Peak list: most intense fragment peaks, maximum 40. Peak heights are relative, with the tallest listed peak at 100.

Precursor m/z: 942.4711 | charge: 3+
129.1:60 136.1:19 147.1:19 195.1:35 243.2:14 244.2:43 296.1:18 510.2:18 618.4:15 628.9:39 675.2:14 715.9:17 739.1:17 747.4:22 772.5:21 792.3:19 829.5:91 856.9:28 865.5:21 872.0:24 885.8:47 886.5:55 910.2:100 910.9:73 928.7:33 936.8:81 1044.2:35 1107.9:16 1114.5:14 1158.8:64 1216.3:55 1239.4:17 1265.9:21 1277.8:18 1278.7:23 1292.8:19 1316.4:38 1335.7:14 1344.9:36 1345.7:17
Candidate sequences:
* HGTVDTQFIDENPDLFNLRPVQNR (0.90)
Modified residues: none
Intensity explained: 47%
Bond coverage: 11 of 23
Measured neutral mass: 2824.391 Da
Cleavage: one end was not made by the enzyme
Stretches of unproven order: I9-D10, N12-D14, L15-R24
What each peak is:
129.1 60 ?
136.1 19 ?
147.1 19 ?
195.1 35 b2
243.2 14 ?
244.2 43 ?
296.1 18 b3
510.2 18 b5
618.4 15 ?
628.9 39 y10++
675.2 14 ?
715.9 17 ?
739.1 17 b7 or y18+++
747.4 22 ?
772.5 21 ?
792.3 19 y13++
829.5 91 ?
856.9 28 y14++
865.5 21 y7-NH3
872.0 24 ?
885.8 47 ?
886.5 55 b8
910.2 100 ?
910.9 73 ?
928.7 33 ?
936.8 81 parent-H2O+++
1044.2 35 y17++
1107.9 16 y18++
1114.5 14 b10
1158.8 64 y19++
1216.3 55 y20++
1239.4 17 ?
1265.9 21 y21++
1277.8 18 ?
1278.7 23 ?
1292.8 19 ?
1316.4 38 y22++
1335.7 14 y23-H2O++
1344.9 36 y23++
1345.7 17 ?

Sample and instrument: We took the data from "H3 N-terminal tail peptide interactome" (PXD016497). This sample is of Xenopus laevis origin. Experimental condition: material: egg extract; extract: biotinylated H3.3 N-terminal tail peptide pull-down, streptavidin beads. Digestion protease: trypsin. Acquired on Orbitrap Fusion with HCD. Low-resolution MS/MS; allow 0.5 m/z on fragment masses.